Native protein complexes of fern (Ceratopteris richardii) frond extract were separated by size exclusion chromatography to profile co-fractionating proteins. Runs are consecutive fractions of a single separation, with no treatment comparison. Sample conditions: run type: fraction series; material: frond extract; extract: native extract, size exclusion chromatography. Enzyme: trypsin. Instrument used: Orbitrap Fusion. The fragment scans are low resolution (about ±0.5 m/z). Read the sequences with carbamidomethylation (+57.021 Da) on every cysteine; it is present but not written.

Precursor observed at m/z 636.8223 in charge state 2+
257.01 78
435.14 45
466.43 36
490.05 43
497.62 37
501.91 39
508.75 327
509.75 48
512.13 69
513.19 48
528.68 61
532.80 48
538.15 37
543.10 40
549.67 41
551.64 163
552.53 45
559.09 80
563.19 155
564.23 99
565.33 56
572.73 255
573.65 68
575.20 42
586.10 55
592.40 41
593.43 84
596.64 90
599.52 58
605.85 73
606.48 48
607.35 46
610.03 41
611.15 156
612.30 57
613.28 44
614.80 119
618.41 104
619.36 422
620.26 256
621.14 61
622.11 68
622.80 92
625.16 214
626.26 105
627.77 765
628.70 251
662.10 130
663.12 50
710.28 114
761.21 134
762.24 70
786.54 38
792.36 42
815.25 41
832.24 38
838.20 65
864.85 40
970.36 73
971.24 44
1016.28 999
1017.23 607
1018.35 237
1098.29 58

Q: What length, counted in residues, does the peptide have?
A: 12 residues.

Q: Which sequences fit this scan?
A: GAQPSAVVQEMR
ID confidence: 99%

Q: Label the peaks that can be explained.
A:
m/z 435.14: y3
m/z 563.19: y4
m/z 662.10: y5
m/z 761.21: y6
m/z 832.24: y7
m/z 1016.28: y9
m/z 508.75: y9^2+
m/z 572.73: y10^2+
m/z 257.01: b3
m/z 512.13: b6
m/z 611.15: b7
m/z 710.28: b8
m/z 838.20: b9
m/z 1098.29: b11
m/z 815.25: y7-NH3
m/z 627.77: parent-H2O^2+
m/z 612.30: b7 iso1
m/z 663.12: y5 iso1
m/z 762.24: y6 iso1
m/z 1017.23: y9 iso1

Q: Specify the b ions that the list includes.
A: b3, b6, b7, b8, b9 and b11.

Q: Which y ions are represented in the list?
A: y3, y4, y5, y6, y7, y9 and y10.

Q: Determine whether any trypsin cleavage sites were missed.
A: None were missed.

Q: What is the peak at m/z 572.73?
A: m/z 572.73 is due to y10^2+, that is, the last 10 residues (QPSAVVQEMR), charge 2+.